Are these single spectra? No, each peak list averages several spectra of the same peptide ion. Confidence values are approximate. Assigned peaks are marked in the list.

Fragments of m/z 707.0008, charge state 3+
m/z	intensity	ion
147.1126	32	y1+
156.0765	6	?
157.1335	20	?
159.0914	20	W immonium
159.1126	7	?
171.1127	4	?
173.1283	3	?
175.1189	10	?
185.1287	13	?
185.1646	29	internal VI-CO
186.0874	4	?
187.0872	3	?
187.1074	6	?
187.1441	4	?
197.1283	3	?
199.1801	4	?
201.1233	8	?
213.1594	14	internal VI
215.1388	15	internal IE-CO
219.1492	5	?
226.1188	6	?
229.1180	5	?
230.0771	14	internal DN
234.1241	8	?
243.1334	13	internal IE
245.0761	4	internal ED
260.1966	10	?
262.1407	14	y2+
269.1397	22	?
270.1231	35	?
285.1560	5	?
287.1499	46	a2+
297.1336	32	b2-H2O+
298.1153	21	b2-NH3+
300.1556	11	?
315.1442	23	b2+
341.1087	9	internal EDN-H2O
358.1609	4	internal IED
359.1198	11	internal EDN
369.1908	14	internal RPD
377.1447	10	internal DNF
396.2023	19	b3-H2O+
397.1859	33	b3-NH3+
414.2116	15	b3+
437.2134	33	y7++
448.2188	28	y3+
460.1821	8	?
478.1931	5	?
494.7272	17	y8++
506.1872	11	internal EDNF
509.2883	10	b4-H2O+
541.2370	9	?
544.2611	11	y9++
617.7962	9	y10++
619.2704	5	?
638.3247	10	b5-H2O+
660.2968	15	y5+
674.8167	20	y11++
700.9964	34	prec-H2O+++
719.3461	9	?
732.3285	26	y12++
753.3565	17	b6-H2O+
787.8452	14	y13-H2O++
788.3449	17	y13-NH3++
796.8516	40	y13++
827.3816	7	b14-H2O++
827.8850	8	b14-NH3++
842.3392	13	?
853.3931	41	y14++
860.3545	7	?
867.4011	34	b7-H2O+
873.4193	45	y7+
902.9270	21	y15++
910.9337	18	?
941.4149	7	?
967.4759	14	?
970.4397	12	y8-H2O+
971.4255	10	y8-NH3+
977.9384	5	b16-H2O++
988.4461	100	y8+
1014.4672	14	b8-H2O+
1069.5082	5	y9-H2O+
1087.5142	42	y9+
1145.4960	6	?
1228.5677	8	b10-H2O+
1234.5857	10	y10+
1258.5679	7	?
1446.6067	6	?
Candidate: QWVIEDNFVN[Deamidated]GRPDWDK (confident, 99%)
Calculated mass: 2117.9807 Da
Bond coverage: 13 of 16
Residues the ladder does not order: Q1-W2, G11-R12, P13-D14

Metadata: The sample originates from Escherichia coli. Precursors were fragmented using HCD.